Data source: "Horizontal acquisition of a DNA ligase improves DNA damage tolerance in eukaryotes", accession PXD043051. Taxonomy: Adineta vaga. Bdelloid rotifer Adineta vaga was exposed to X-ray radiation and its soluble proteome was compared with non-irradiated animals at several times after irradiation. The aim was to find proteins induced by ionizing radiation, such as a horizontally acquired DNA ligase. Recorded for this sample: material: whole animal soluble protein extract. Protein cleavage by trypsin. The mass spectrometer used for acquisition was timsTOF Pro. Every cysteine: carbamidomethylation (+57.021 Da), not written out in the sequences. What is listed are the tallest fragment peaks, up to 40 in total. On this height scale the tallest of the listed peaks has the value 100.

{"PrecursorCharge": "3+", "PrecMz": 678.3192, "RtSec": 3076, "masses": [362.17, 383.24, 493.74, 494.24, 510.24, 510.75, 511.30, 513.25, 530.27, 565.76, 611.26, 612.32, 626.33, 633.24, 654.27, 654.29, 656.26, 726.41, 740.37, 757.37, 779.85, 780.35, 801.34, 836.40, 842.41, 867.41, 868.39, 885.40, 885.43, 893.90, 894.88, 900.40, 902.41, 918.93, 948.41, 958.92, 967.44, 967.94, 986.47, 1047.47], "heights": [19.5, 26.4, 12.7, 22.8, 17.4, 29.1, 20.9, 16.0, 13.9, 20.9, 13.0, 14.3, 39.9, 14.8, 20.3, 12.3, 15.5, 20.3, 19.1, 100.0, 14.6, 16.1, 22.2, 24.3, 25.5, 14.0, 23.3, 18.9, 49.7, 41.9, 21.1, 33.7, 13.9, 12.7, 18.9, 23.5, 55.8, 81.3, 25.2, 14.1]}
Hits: no peptide assigned
Neutral mass: 2031.936 Da